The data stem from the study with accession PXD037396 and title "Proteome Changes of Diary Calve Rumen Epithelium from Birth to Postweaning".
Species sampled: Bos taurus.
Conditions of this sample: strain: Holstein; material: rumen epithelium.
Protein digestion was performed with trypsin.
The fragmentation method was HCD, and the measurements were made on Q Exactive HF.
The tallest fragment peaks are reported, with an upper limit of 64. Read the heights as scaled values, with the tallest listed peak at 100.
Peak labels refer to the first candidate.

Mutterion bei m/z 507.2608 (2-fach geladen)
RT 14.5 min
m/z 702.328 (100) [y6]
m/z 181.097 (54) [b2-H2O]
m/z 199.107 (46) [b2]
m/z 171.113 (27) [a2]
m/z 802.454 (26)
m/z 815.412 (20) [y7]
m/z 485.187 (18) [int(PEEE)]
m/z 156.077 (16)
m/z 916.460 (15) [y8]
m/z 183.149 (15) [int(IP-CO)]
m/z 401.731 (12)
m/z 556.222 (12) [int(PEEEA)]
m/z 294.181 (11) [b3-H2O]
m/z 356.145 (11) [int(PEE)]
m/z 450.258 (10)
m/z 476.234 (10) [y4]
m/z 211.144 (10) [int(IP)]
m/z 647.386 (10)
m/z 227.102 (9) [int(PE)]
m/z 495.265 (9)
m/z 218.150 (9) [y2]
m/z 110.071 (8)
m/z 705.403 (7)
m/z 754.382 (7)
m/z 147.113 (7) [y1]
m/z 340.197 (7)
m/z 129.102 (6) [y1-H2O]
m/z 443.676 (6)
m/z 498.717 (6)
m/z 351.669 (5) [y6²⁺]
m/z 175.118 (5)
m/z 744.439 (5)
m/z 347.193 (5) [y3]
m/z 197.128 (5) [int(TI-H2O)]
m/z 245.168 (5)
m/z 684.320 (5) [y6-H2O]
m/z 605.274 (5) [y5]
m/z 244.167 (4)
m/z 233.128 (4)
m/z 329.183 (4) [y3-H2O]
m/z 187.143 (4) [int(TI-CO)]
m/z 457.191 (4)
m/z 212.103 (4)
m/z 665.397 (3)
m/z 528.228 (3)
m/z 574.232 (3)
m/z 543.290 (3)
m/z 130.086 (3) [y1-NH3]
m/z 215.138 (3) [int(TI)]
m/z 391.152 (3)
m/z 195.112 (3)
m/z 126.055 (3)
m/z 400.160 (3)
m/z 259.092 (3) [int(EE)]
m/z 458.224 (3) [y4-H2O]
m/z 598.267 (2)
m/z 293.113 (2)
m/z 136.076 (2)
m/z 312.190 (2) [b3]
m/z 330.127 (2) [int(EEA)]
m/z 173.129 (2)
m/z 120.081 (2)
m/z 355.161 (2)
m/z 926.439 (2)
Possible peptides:
1) PTIPEEEAK | 99%
Calculated monoisotopic mass: 1012.5077 Da | Mass error: -0.6 ppm | Intensity explained: 69% | Protein: Peroxiredoxin-6 (PRDX6, O77834) | Residues: 191-199 | Neutral mass: 1012.507 Da | Stretches of unproven order: none